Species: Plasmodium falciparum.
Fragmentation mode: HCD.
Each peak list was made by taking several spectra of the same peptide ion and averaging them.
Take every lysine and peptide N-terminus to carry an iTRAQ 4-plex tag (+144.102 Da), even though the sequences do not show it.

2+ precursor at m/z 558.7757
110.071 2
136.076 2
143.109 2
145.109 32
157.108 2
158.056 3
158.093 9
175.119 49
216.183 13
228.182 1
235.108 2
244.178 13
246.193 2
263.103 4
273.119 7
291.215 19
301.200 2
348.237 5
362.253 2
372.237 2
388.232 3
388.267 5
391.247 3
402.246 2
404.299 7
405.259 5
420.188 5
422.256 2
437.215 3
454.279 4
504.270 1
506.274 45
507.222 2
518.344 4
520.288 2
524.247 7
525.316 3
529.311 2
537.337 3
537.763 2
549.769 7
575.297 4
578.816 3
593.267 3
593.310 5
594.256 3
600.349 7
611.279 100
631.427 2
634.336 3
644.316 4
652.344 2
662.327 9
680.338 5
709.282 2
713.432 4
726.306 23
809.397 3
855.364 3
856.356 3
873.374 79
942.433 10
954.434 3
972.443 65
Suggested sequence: VFDSSFDR
How sure: 0.99
Competing matches: -
Molecular formula: C47[13C]3H73N12[15N]O16
Intensity explained: 72%
Protein: Peptidyl-prolyl cis-trans isomerase FKBP35 (FKBP35, Q8I4V8)
Position in protein: 54-61
Order taken from the database: F6-D7
Peak labels: [(611.279, "y5+"), (873.374, "y7+"), (175.119, "y1+"), (506.274, "b3+"), (145.109, "intact tag"), (726.306, "y6+"), (244.178, "b1+"), (216.183, "a1+"), (942.433, "b7+"), (158.093, "y1-NH3+"), (662.327, "b5-H2O+"), (524.247, "y4+"), (273.119, "y2-NH3+"), (549.769, "prec-H2O++"), (593.310, "b4+"), (680.338, "b5+"), (420.188, "y3-NH3+"), (263.103, "internal FD"), (575.297, "b4-H2O+"), (855.364, "y7-H2O+"), (437.215, "y3+"), (593.267, "y5-H2O+"), (856.356, "y7-NH3+"), (391.247, "b2+"), (594.256, "y5-NH3+"), (809.397, "b6-H2O+"), (709.282, "y6-NH3+"), (235.108, "internal SF"), (507.222, "y4-NH3+"), (157.108, "y1-H2O+"), (652.344, "a5+")]